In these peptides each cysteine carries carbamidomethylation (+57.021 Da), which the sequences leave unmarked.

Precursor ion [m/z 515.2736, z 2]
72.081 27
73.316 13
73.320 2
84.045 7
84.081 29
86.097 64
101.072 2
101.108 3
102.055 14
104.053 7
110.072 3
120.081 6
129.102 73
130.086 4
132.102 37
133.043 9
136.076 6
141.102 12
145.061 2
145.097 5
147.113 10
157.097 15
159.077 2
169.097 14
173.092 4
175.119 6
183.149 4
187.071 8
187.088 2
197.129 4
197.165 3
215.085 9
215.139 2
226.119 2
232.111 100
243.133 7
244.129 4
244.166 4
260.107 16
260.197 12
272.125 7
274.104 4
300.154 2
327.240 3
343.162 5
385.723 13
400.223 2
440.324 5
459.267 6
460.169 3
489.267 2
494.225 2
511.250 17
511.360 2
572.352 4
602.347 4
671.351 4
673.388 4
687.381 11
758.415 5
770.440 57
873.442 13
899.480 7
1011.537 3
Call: CVPALNDIK
Match probability: 99%
Chemical formula: C44H76N12O14S
Explained intensity: 65%
Backbone bonds with an ion: 6 of 8
Protein match: Heat shock protein 60 (NEMVEDRAFT_v1g178049, A7RHS7)
Protein positions: 457-465
Taxon: Nematostella vectensis
Order taken from the database: C1-V2, N6-D7
Peak identities:
72.081 27 imm. V
73.316 13 ?
73.320 2 ?
84.045 7 ?
84.081 29 imm. K-NH3
86.097 64 imm. L/I
101.072 2 ?
101.108 3 imm. K
102.055 14 ?
104.053 7 ?
110.072 3 ?
120.081 6 ?
129.102 73 y1-H2O
130.086 4 y1-NH3
132.102 37 ?
133.043 9 a1
136.076 6 ?
141.102 12 int(PA-CO)
145.061 2 ?
145.097 5 ?
147.113 10 y1
157.097 15 ?
159.077 2 ?
169.097 14 int(PA)
173.092 4 ?
175.119 6 ?
183.149 4 ?
187.071 8 ?
187.088 2 ?
197.129 4 int(VP)
197.165 3 ?
215.085 9 ?
215.139 2 ?
226.119 2 ?
232.111 100 a2
243.133 7 ?
244.129 4 ?
244.166 4 ?
260.107 16 b2
260.197 12 y2
272.125 7 ?
274.104 4 ?
300.154 2 ?
327.240 3 ?
343.162 5 int(LND)
385.723 13 y7^2
400.223 2 ?
440.324 5 ?
459.267 6 ?
460.169 3 ?
489.267 2 y4
494.225 2 ?
511.250 17 int(PALND)
511.360 2 ?
572.352 4 ?
602.347 4 y5
671.351 4 ?
673.388 4 y6
687.381 11 ?
758.415 5 ?
770.440 57 y7
873.442 13 ?
899.480 7 ?
1011.537 3 ?

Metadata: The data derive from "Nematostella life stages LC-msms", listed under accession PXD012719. Organism: Nematostella vectensis. Proteolytic enzyme: trypsin. These spectra were measured on Q Exactive. These are deconvoluted peaks, so an ion of higher charge, the precursor included, can appear at its 1+ m/z.